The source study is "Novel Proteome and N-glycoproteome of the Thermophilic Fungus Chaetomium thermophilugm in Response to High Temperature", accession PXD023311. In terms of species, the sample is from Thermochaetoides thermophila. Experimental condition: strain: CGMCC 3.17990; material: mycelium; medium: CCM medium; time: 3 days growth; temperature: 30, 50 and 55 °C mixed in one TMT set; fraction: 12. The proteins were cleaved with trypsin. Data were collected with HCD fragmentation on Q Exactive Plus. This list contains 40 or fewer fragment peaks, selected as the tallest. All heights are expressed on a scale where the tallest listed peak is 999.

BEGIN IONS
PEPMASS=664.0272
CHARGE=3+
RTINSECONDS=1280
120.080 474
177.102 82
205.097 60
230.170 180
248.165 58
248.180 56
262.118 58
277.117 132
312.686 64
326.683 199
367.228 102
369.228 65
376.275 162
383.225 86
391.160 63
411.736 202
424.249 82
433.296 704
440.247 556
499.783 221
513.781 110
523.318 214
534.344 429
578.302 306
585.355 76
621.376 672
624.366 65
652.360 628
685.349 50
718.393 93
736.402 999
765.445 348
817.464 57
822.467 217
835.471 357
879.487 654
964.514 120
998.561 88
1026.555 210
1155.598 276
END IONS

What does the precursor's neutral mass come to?
A neutral mass of 1989.060 Da follows from (m/z − 1.00728) × 3.

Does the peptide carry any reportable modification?
Yes, it bears a TMT 6/10/11-plex tag on the N-terminus and a TMT 6/10/11-plex tag on K15.

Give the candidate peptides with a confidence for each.
[TMT6plex]-HGVEIGGFEVDSTGK[TMT6plex]
Certainty: almost certain, 99%

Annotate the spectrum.
120.08 is imm F, 177.10 is int GF-CO, 205.10 is int GF, 230.17 is tag ion, 262.12 is int GGF, 277.12 is int FE, 326.68 is b4++, 367.23 is b1, 376.28 is y1, 383.23 is b5++, 391.16 is int GGFE, 411.74 is b6++, 424.25 is b2, 433.30 is y2, 440.25 is b7++, 513.78 is b8++, 523.32 is b3, 534.34 is y3, 578.30 is b9++, 621.38 is y4, 624.37 is a4, 652.36 is b4, 685.35 is b11++, 718.39 is y5-H2O, 736.40 is y5, 765.45 is b5, 817.46 is y6-H2O, 822.47 is b6, 835.47 is y6, 879.49 is b7, 964.51 is y7, 998.56 is a8, 1026.56 is b8, 1155.60 is b9

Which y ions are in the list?
y1, y2, y3, y4, y5, y6 and y7.